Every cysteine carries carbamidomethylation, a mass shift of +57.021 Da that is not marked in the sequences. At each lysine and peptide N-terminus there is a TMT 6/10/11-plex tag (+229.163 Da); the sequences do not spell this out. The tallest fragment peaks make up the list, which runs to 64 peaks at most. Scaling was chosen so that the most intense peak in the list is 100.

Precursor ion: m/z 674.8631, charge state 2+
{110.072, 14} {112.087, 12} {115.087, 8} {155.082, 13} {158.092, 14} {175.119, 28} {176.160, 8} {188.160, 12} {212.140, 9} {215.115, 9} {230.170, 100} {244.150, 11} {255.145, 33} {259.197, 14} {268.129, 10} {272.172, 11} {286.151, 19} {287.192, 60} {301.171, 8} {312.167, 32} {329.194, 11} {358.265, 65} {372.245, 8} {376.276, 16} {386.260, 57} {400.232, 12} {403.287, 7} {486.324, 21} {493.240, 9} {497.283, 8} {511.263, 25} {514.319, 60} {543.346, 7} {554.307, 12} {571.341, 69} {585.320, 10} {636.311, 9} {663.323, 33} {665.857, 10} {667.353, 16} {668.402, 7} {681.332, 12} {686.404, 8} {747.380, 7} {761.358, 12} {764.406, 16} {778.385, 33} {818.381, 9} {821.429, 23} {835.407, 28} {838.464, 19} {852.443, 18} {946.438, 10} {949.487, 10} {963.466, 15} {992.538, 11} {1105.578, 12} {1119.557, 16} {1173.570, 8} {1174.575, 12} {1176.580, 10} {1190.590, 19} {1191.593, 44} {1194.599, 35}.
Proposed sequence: GP[Oxidation]PGPQGAP[Oxidation]GPR (about even, 40%) or GP[Oxidation]P[Oxidation]GPQGAPGPR (less likely, 20%) or GPP[Oxidation]GPQGAP[Oxidation]GPR (less likely, 10%)
Localization is not certain.
Peak annotations for the first candidate:
ion	m/z
intact tag	230.170
b1+	287.192
y2-NH3+	255.145
y8-NH3+	778.385
y3-NH3+	312.167
y1+	175.119
y9-NH3+	835.407
y1-NH3+	158.092
a1+	259.197
y7-NH3+	681.332
imm(R-NH3)	112.087
y2+	272.172
y3+	329.194
y10+	949.487
prec-H2O++	665.857
P[Oxidation]PG internal	268.129
P[Oxidation]PGPQ internal	493.240
a2+	372.245

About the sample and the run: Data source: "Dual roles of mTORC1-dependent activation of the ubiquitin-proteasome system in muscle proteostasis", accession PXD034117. Sample from Mus musculus. Sample details: material: skeletal muscle. Protease used: trypsin. Data were collected on Q Exactive HF.